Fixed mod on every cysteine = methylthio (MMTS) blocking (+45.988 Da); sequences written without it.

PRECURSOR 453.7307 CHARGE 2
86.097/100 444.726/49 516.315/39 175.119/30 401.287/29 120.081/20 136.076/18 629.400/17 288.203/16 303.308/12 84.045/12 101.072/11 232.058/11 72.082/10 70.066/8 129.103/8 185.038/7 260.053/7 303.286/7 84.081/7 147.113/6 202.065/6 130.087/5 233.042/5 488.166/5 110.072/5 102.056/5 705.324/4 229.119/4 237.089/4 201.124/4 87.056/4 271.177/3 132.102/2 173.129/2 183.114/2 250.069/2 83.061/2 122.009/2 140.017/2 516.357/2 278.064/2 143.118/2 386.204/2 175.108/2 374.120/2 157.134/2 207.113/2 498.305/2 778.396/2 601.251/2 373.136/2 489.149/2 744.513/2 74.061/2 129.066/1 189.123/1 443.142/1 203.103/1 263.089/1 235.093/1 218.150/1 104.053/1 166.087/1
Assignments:
ion	m/z
imm(L/I)	86.097
p-H2O++	444.726
y4	516.315
y1	175.119
y3	401.287
y5	629.400
y2	288.203
imm(Q-NH3)	84.045
a1	101.072
b2-H2O	260.053
b4-H2O	488.166
int. LD	229.119
int. LD-CO	201.124
y2-NH3	271.177
a2	250.069
b2	278.064
b3-NH3	374.120
y4-H2O	498.305
y6	778.396
b5-H2O	601.251
b3-H2O	373.136
b4-NH3	489.149
int. CL	263.089
int. CL-CO	235.093
Best hit: QCLDLLR (0.99)
Share of listed intensity explained: 65%
Backbone bonds with an ion: 6 of 6
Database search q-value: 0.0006
Protein: Eukaryotic translation initiation factor 3 subunit A (Eif3a, P23116)
Location: 159-165
Organism: Mus musculus
Residues the ladder does not order: none

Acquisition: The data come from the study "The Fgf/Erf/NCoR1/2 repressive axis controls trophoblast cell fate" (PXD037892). Source organism: Mus musculus. The sample: strain: TSGFP trophoblast stem cell line; material: trophoblast stem cells; genotype: Tbl1x-3xFlag overexpression; treatment: PD0325901; dose: 3 µM; extract: anti-FLAG co-immunoprecipitation of nuclear extract, on-bead digest; method: Q Exactive HF. Protease for the digest: trypsin. Dissociation method: HCD.